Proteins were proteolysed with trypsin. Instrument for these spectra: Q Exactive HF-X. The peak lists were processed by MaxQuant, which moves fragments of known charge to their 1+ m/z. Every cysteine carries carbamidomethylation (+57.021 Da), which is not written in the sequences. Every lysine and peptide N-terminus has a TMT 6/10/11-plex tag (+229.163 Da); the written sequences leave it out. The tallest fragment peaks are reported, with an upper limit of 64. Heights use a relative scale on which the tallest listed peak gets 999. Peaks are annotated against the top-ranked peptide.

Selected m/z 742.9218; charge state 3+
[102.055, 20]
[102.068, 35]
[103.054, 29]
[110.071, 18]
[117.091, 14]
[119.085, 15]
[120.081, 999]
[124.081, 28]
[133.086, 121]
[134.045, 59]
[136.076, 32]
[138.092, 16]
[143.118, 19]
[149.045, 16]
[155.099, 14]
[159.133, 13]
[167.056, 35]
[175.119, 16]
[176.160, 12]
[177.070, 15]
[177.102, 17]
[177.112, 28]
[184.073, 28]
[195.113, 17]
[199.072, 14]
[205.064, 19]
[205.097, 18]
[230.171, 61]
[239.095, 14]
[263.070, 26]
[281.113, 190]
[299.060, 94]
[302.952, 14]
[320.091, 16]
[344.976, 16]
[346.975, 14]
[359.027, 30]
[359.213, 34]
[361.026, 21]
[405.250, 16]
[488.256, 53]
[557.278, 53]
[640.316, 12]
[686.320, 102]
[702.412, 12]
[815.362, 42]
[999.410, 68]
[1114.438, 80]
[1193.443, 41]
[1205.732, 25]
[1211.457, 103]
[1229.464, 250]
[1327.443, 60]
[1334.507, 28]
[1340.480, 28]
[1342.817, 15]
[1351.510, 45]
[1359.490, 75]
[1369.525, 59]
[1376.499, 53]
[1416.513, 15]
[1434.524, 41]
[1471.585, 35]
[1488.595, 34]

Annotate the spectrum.
134.045 y1 +D
281.113 y2 +F
359.213 b1 +E
488.256 b2 +E
557.278 b3-H3PO4
686.320 b4-H3PO4
815.362 b5-H3PO4
1327.443 b9-H3PO4
177.070 M[Oxidation]G-CO internal
177.102 GF-CO internal
205.064 M[Oxidation]G internal
205.097 GF internal
263.070 DM[Oxidation] internal
320.091 DM[Oxidation]G internal
102.055 immonium E
120.081 immonium F
230.171 intact tag

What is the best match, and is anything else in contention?
EES[Phospho]EES[Phospho]DDDM[Oxidation]GFGLFD
Assignment confidence: 99%

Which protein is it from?
Large ribosomal subunit protein P2 (RPLP2, P05387), residues 100 to 115; number of other genes with the same peptide: 1.

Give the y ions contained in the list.
y1 and y2.

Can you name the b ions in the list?
b1 and b2.

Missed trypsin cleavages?
The peptide contains none.